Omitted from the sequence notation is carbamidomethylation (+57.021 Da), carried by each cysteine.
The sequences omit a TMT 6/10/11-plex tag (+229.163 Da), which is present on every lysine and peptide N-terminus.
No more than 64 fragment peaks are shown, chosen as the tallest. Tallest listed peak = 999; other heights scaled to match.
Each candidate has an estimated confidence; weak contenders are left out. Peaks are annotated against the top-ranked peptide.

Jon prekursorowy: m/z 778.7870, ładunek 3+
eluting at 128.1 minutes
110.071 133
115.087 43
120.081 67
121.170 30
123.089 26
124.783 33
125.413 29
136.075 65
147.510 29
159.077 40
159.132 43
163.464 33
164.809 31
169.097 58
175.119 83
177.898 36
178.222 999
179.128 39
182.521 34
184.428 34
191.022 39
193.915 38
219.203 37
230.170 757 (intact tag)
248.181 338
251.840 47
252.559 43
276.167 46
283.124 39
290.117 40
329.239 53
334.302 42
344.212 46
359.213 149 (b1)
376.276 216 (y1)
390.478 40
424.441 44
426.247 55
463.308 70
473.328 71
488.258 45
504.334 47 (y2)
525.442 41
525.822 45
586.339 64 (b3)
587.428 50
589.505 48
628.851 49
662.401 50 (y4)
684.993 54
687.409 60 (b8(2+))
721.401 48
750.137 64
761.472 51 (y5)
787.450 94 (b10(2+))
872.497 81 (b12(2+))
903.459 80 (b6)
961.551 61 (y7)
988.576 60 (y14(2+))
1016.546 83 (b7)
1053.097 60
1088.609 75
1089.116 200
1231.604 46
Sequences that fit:
#1 EVQTSELKAEVASQK [firm]
Modifications: only the fixed ones | Elemental formula: C93[13C]12H179N22[15N]3O33 | Calculated mass: 2333.3411 Da | Error: -0.8 ppm | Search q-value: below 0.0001 | Species: Mus musculus | Observed mass: 2333.339 Da | Order taken from the database: V2-Q3, T4-E6, A9-E10

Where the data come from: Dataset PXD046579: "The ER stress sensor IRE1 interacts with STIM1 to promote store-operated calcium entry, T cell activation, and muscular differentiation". The sample derives from Mus musculus. The sample: strain: mouse embryonic fibroblasts; material: cells; medium: 25 mM glucose medium; extract: Fe-NTA phosphopeptide enrichment; mixed genotypes: IRE1 knockout and IRE1 knockout with IRE1-HA re-expression. The peptides come from proteins digested with trypsin. The spectra come from Orbitrap Fusion Lumos, and fragmentation was by HCD.